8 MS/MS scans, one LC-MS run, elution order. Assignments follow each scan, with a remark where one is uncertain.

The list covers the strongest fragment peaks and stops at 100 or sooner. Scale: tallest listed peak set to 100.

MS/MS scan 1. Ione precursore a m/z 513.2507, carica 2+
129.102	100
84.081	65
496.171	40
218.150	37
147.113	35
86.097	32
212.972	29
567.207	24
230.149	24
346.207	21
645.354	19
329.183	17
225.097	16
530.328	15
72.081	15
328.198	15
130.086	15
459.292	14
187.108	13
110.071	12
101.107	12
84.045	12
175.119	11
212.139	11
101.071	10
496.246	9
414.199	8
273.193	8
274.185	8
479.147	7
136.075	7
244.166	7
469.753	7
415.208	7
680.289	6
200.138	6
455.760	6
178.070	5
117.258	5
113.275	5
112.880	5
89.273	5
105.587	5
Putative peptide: KTC[Trioxidation]DALQAK - probable, 90%
PTMs: trioxidation on C3; Monoisotopic mass: 1024.4859 Da; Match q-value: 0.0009
Fragment assignments:
  84.045 immonium Q-NH3
  84.081 immonium K-NH3
  86.097 immonium L/I
  101.071 immonium Q
  101.107 a1+
  129.102 y1-H2O+
  130.086 y1-NH3+
  147.113 y1+
  200.138 y2-H2O+
  212.139 b2-H2O+
  218.150 y2+
  230.149 b2+
  328.198 y3-H2O+
  329.183 y3-NH3+
  346.207 y3+
  459.292 y4+
  479.147 b4-NH3+
  496.171 b4+
  530.328 y5+
  567.207 b5+
  645.354 y6+
  680.289 b6+

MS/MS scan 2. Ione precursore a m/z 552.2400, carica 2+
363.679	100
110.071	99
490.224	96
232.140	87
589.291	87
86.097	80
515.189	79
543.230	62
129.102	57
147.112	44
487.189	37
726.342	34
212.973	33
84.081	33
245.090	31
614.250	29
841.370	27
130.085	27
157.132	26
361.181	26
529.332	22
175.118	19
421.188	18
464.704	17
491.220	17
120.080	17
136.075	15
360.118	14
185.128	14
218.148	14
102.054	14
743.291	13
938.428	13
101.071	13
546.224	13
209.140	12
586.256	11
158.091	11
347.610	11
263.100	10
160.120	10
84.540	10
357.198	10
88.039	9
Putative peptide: [Formyl]-FSDHVEEGR - probable, 90%
PTMs: formylation on the N-terminus; Monoisotopic mass: 1102.4680 Da; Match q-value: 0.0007
Fragment assignments:
  88.039 immonium D
  102.054 immonium E
  110.071 immonium H
  120.080 immonium F
  158.091 y1-NH3+
  175.118 y1+
  232.140 y2+
  245.090 b2-H2O+
  263.100 b2+
  360.118 b3-H2O+
  361.181 y3+
  363.679 y6++
  421.188 y7++
  464.704 y8++
  487.189 a4+
  490.224 y4+
  515.189 b4+
  543.230 prec-H2O++
  586.256 a5+
  589.291 y5+
  614.250 b5+
  726.342 y6+
  743.291 b6+
  841.370 y7+

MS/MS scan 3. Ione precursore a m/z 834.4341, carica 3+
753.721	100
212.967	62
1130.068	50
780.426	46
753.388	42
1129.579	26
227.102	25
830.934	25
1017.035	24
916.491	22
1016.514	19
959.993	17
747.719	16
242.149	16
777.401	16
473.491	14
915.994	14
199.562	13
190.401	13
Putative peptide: LGAPENSGISTLEHGQKPPPTPSGK picked at isotope +2 - possible, 55%
Fragment assignments:
  242.149 b3+
  753.388 y22+++
  753.721 y22+++ isotope
  780.426 y8+
  830.934 y16++
  915.994 y18++
  916.491 y18++ isotope
  1016.514 y20++
  1129.579 y22++

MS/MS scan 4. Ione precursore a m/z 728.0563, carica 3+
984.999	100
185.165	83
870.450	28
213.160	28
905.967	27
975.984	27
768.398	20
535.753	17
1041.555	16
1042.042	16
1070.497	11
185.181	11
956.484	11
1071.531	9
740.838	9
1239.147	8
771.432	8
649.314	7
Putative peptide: VLGTASTEEGQKIVLENGAHK picked at isotope +1 - probable, 90%
PTMs: none; Monoisotopic mass: 2180.1437 Da; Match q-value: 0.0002
Fragment assignments:
  185.165 a2+
  213.160 b2+
  768.398 y7+
  870.450 y16++
  905.967 y17++
  956.484 y18++
  975.984 y19-H2O++
  984.999 y19++
  1041.555 y20++

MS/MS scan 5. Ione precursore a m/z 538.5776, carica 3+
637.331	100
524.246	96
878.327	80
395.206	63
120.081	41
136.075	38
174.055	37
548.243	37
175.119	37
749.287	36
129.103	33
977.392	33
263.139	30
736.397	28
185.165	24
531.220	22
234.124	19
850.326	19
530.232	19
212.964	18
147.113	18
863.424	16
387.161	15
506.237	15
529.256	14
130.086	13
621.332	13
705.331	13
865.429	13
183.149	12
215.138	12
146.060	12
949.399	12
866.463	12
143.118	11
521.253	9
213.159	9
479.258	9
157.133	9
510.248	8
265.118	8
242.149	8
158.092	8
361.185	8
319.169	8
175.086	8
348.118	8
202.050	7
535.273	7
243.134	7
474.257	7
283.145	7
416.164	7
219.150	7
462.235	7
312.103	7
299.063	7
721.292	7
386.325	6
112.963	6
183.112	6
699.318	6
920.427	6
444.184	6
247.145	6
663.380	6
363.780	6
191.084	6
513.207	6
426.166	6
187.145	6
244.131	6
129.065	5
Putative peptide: RDDGSW[Dioxidation]EVIEGYR - probable, 90%
PTMs: dioxidation on W6; Monoisotopic mass: 1612.7118 Da; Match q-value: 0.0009
Fragment assignments:
  136.075 immonium Y
  158.092 y1-NH3+
  175.119 y1+
  185.165 internal-VI-CO
  213.159 internal-VI
  215.138 internal-IE-CO
  243.134 internal-IE
  319.169 y5++
  348.118 internal-W[Dioxidation]E
  387.161 b3+
  395.206 y3+
  426.166 b4-H2O+
  444.184 b4+
  506.237 y4-H2O+
  513.207 b5-H2O+
  524.246 y4+
  531.220 b5+
  637.331 y5+
  721.292 a6+
  736.397 y6+
  749.287 b6+
  865.429 y7+
  878.327 b7+
  949.399 a8+
  977.392 b8+

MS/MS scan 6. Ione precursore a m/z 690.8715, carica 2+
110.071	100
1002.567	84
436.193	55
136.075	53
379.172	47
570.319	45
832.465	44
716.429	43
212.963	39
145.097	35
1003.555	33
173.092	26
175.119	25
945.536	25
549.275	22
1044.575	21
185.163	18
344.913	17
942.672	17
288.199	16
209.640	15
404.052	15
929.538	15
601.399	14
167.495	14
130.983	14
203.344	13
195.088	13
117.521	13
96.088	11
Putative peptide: [Formyl]-NVHGINFVTPVR - unlikely, 35%
Fragment assignments:
  110.071 immonium H
  175.119 y1+
  195.088 internal-HG
  379.172 b3+
  436.193 b4+
  549.275 b5+
  570.319 y10++
  832.465 y7+
  945.536 y8+
  1002.567 y9+

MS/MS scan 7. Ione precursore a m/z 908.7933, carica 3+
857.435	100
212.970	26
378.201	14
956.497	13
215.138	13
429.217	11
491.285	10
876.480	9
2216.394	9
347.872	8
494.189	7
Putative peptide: not identified

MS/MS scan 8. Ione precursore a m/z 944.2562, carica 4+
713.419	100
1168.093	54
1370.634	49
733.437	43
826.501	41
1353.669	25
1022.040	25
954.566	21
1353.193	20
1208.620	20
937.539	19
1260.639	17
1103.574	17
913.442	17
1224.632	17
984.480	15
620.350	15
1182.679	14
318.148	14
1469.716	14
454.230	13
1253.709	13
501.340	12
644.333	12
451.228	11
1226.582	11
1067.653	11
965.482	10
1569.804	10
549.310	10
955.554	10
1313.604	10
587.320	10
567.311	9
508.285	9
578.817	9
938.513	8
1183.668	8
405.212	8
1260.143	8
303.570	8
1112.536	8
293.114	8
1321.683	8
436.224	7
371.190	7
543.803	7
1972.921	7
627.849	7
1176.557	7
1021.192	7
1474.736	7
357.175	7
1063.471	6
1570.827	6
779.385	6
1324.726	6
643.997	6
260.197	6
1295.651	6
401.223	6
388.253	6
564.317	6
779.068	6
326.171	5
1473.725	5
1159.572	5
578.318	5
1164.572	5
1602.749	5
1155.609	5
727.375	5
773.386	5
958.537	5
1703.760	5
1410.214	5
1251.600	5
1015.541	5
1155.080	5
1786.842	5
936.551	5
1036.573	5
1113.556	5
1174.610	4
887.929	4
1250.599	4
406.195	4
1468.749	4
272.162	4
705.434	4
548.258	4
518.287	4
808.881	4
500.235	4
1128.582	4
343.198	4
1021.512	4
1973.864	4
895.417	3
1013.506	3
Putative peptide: VAGAHLALPGAGASVQEDERLYELAADLQLPDLQLK picked at isotope +2 - confident, 99%
PTMs: none; Monoisotopic mass: 3770.9843 Da; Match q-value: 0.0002
Fragment assignments:
  260.197 y2+
  293.114 internal-YE
  326.171 internal-LPD
  357.175 internal-VQE
  371.190 internal-LAAD
  388.253 y3+
  406.195 internal-LYE
  436.224 b5+
  454.230 internal-QLPD
  501.340 y4+
  508.285 b12++
  543.803 b13++
  549.310 b6+
  567.311 internal-PDLQL
  578.318 b14-H2O++
  578.817 b14-H2O++ isotope
  587.320 b14++
  620.350 b7+
  627.849 b15-H2O++
  643.997 b20+++
  644.333 b20+++ isotope
  713.419 y6+
  733.437 b8+
  779.068 b23+++
  826.501 y7+
  936.551 y8-H2O+
  937.539 y8-NH3+
  954.566 y8+
  958.537 b11+
  965.482 b20++
  1013.506 b21-NH3++
  1022.040 b21++
  1067.653 y9+
  1103.574 b22++
  1155.609 b14-H2O+
  1159.572 b23-NH3++
  1168.093 b23++
  1182.679 y10+
  1224.632 b24++
  1253.709 y11+
  1260.143 b25++
  1260.639 b25++ isotope
  1295.651 b26++
  1324.726 y12+
  1353.193 b27++
  1473.725 b29++
  1569.804 b31-H2O++

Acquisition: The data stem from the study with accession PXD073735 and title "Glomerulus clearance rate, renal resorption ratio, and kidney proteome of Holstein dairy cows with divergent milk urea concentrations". Taxonomy: Bos taurus. The sample: strain: German Holstein; material: kidney cortex and medulla; medium: total mixed ration, 15% crude protein. Proteins were proteolysed with trypsin. Instrument = Q Exactive HF.